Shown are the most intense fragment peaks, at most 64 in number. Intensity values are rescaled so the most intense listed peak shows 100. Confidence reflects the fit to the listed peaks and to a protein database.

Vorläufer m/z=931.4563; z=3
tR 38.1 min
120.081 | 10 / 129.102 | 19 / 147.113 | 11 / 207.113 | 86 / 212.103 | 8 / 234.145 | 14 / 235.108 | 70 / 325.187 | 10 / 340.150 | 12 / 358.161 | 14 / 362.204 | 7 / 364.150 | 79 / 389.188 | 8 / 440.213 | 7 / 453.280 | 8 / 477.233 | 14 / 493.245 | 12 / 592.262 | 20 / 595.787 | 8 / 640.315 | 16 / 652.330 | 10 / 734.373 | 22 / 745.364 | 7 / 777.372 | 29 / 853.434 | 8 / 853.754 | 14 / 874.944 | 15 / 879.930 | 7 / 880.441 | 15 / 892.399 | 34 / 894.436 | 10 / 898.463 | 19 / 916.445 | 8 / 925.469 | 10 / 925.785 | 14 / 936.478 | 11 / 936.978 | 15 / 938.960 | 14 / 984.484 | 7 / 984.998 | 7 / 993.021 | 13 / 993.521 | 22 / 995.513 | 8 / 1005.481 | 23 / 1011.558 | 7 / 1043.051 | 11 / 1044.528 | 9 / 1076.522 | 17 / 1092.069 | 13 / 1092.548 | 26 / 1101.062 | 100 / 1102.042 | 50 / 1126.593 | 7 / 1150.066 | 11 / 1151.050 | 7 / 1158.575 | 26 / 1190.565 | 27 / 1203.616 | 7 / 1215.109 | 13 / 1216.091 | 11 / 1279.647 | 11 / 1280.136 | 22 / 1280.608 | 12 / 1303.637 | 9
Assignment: SFELDPNLKTQTDINAIDHFMQSK
Assignment confidence: very high
Runners-up: none
PTMs: none
Formula: C122H190N32O41S
Theoretical neutral mass: 2791.3487 Da
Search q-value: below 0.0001
From protein: DSBA oxidoreductase (Celly_1604, F0RA84)
Protein positions: 40-63
Neutral mass: 2791.347 Da
Order taken from the database: S1-F2, P6-N7, T10-D13
Marked peaks:
1101.062	y19(2+)
207.113	a2
364.150	b3
235.108	b2
892.399	y7
777.372	y6
1190.565	y10
1158.575	y20(2+)
1092.548	y19-NH3(2+)
1005.481	y8
592.262	b5
129.102	y1-H2O
1076.522	y9
640.315	y5
938.960	y16(2+)
925.785	precursor-NH3(3+)
477.233	b4
234.145	y2
358.161	int ELD
1215.109	y21(2+)
340.150	int ELD-H2O
493.245	y4
1216.091	b21(2+)
1150.066	y20-NH3(2+)
147.113	y1
1279.647	y22(2+)
325.187	int PNL
894.436	b16(2+)
652.330	y11(2+)
120.081	imm. F
1303.637	y11
1044.528	b9
389.188	y6(2+)
453.280	int PNLK
595.787	y10(2+)
916.445	b8
995.513	y17(2+)
212.103	int PN
440.213	int LDPN
745.364	b13(2+)
362.204	y3

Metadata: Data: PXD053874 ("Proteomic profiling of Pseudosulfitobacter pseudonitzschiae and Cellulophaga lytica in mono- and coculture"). Organisms in this study: Cellulophaga lytica and Pseudosulfitobacter pseudonitzschiae. Proteins were proteolysed with trypsin. Mass spectrometer Orbitrap Exploris 480, fragmentation HCD.